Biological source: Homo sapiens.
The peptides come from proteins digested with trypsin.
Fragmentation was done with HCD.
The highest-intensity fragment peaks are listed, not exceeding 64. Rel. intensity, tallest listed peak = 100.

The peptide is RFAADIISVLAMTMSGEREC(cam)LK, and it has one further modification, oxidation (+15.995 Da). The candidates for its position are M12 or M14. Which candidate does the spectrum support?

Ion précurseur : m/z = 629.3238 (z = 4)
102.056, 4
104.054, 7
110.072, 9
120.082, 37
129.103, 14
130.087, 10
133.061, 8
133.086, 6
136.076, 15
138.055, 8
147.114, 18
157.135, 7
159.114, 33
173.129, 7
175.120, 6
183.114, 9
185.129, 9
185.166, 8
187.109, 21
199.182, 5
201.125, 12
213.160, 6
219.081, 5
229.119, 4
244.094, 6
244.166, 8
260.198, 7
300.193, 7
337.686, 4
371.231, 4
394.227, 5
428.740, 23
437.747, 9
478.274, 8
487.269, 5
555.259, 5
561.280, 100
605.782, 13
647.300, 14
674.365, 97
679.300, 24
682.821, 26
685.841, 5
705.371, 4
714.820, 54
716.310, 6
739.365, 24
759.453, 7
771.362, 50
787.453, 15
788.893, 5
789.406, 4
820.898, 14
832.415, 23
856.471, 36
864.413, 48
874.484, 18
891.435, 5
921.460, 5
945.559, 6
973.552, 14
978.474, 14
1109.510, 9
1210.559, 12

Putting the modification on M12 matches y10^2+ at 605.782, y9 at 1109.510 and y10 at 1210.559; putting it on M14 does not. Answer: M12 (RFAADIISVLAM(ox)TMSGEREC(cam)LK).

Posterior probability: 0.99
What each peak is: 102.056 -> E immonium | 104.054 -> M immonium | 120.082 -> F immonium | 129.103 -> y1-H2O | 130.087 -> y1-NH3 | 147.114 -> y1 | 157.135 -> int LA-CO | 159.114 -> int SV-CO | 173.129 -> int IS-CO | 183.114 -> int IS-H2O | 185.129 -> int LA | 185.166 -> int VL-CO | 187.109 -> int SV | 201.125 -> int IS | 213.160 -> int VL | 219.081 -> int AM(ox) | 229.119 -> int DI | 260.198 -> y2 | 300.193 -> int ISV | 337.686 -> b6^2+ | 371.231 -> int SVLA | 394.227 -> b7^2+ | 428.740 -> b8-H2O^2+ | 437.747 -> b8^2+ | 478.274 -> b9-H2O^2+ | 555.259 -> y9^2+ | 561.280 -> b5 | 605.782 -> y10^2+ | 647.300 -> y11-CH4SO^2+ | 674.365 -> b6 | 679.300 -> y11^2+ | 682.821 -> y12-CH4SO^2+ | 705.371 -> y5 | 714.820 -> y12^2+ | 739.365 -> y13-CH4SO^2+ | 759.453 -> a7 | 771.362 -> y13^2+ | 787.453 -> b7 | 788.893 -> y14-CH4SO^2+ | 820.898 -> y14^2+ | 832.415 -> b16-NH3^2+ | 856.471 -> b8-H2O | 864.413 -> y15^2+ | 874.484 -> b8 | 891.435 -> y7 | 945.559 -> a9 | 973.552 -> b9 | 978.474 -> y8 | 1109.510 -> y9 | 1210.559 -> y10